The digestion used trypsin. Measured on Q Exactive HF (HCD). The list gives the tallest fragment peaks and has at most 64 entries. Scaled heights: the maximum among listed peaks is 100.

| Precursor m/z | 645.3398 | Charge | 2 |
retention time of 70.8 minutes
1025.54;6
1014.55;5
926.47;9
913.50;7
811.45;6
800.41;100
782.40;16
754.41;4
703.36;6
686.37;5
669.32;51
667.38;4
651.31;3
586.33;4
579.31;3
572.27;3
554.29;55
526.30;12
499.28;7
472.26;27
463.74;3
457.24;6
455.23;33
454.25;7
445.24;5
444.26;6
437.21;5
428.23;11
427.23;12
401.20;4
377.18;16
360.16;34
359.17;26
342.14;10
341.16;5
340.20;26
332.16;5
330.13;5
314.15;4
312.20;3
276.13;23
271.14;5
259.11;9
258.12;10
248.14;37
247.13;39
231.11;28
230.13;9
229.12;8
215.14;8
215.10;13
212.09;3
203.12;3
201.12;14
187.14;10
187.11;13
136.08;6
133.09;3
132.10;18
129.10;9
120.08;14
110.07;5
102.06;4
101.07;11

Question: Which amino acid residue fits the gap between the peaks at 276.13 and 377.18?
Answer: The distance between the peaks is 101.05, which fits the residue mass of threonine (T), 101.05.

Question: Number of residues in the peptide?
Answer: Residue count: 10.

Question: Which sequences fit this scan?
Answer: QFTLPK(gg)DVDL (high, 99%)

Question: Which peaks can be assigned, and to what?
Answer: y1 at 132.10; y2 at 247.13; y5 at 703.36; y6 at 800.41; y7 at 913.50; y8 at 1014.55; b2 at 276.13; b3 at 377.18; y2-H2O at 229.12; y6-H2O at 782.40; b2-H2O at 258.12; b2-NH3 at 259.11; b3-H2O at 359.17; b3-NH3 at 360.16; b4-H2O at 472.26; b6-H2O at 811.45; b7-H2O at 926.47; b7-H2O(2+) at 463.74; b8-H2O at 1025.54; a1 at 101.07; a2 at 248.14; internal-DV-CO at 187.11; internal-TL-CO at 187.14; internal-DV at 215.10; internal-TL at 215.14; internal-PK(gg)-CO at 312.20; internal-DVD at 330.13; internal-PK(gg) at 340.20; internal-PK(gg)D at 455.23; internal-K(gg)DV at 457.24; internal-PK(gg)DV at 554.29; internal-K(gg)DVD at 572.27; internal-PK(gg)DVD at 669.32; F immonium at 120.08

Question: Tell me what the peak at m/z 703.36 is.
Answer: Ion y5 is the peak at m/z 703.36: the last 5 residues (KDVDL), charge 1+.

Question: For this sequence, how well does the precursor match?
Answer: Against the calculated m/z of 645.3404, the error is -1.0 ppm.

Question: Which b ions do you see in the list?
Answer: b2 and b3.